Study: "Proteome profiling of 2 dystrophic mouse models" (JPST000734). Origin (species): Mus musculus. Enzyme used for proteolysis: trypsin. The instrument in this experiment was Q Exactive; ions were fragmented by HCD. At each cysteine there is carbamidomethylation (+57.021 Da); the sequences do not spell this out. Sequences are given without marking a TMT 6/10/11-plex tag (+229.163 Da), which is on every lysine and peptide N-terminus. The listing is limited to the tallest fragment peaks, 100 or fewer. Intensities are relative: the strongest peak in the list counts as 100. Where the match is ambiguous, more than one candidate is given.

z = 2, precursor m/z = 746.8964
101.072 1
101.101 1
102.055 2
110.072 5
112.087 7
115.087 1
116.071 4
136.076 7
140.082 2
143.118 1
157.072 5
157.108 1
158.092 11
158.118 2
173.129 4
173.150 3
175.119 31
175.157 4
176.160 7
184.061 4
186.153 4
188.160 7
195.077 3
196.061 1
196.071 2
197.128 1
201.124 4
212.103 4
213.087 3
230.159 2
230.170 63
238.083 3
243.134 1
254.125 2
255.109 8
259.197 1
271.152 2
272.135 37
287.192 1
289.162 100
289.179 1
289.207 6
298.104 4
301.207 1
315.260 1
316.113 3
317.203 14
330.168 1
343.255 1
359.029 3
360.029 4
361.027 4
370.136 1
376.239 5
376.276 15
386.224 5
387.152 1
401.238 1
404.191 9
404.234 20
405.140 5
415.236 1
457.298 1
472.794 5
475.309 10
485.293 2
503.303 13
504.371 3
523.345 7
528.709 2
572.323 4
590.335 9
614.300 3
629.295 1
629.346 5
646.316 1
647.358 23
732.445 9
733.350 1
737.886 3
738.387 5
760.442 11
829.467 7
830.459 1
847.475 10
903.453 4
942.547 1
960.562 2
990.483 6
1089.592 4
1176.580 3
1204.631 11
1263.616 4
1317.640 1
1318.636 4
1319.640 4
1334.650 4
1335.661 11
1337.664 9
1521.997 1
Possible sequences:
1) SSVSGISLEDNR 99%
Modifications: only the fixed ones | Theoretical neutral mass: 1491.7732 Da | Precursor error: +3.4 ppm | Intensity explained: 70% | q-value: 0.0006 | Protein: PDZ and LIM domain protein 4 (Pdlim4, P70271) | Position in protein: 118-129 | Organism: Mus musculus | Observed mass: 1491.778 Da | Order not shown by the fragments: none
Ion assignments: 175.119 -> y1+; 289.162 -> y2+; 404.191 -> y3+; 646.316 -> y5+; 733.350 -> y6+; 903.453 -> y8+; 990.483 -> y9+; 1176.580 -> y11+; 317.203 -> b1+; 404.234 -> b2+; 503.303 -> b3+; 590.335 -> b4+; 647.358 -> b5+; 760.442 -> b6+; 847.475 -> b7+; 960.562 -> b8+; 1089.592 -> b9+; 1204.631 -> b10+; 157.108 -> y1-H2O+; 158.092 -> y1-NH3+; 271.152 -> y2-H2O+; 272.135 -> y2-NH3+; 629.295 -> y5-NH3+; 386.224 -> b2-H2O+; 485.293 -> b3-H2O+; 572.323 -> b4-H2O+; 629.346 -> b5-H2O+; 829.467 -> b7-H2O+; 942.547 -> b8-H2O+; 289.207 -> a1+; 376.239 -> a2+; 475.309 -> a3+; 732.445 -> a6+; 737.886 -> precursor-H2O++; 738.387 -> precursor-NH3++; 173.129 -> int(IS-CO); 201.124 -> int(IS); 243.134 -> int(LE); 330.168 -> int(SLE); 102.055 -> immonium E; 112.087 -> immonium R-NH3; 230.170 -> intact tag